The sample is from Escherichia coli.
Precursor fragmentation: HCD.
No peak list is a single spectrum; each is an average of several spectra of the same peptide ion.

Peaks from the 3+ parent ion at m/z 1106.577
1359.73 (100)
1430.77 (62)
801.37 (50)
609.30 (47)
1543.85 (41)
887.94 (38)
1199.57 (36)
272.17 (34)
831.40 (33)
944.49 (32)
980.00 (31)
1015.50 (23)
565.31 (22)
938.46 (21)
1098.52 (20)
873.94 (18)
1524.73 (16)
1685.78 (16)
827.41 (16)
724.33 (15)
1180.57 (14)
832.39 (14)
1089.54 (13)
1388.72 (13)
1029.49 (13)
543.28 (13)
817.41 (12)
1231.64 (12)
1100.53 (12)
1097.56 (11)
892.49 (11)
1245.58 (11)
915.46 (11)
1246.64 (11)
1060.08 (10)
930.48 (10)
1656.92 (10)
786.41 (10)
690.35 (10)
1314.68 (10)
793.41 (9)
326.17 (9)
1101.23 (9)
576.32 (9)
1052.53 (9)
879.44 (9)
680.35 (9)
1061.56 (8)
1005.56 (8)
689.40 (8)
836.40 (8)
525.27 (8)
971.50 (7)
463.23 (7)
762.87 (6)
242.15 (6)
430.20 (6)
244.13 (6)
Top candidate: DADKLFHSDAVPIDHLIAPEQLVIDNIYR 0.99
Modified residues: none | Protein match: Trk system potassium uptake protein TrkA (trkA, P0AGI8) | Location: 107-135 | Protein's organism: Escherichia coli
Interpreted peaks: 565.31 is y4, 680.35 is y5, 793.41 is y6, 892.49 is y7, 1005.56 is y8, 1359.73 is y11, 1430.77 is y12, 1543.85 is y13, 1656.92 is y14, 1060.08 is y18(2+), 1314.68 is y23(2+), 430.20 is b4, 543.28 is b5, 690.35 is b6, 827.41 is b7, 1199.57 is b11, 1524.73 is b14, 762.87 is b14(2+), 831.40 is b15(2+), 887.94 is b16(2+), 944.49 is b17(2+), 980.00 is b18(2+), 525.27 is b5-H2O, 879.44 is b16-NH3(2+), 971.50 is b18-NH3(2+), 242.15 is int(QL), 244.13 is int(DK), 326.17 is int(PID), 463.23 is int(PIDH), 576.32 is int(PIDHL), 689.40 is int(PIDHLI)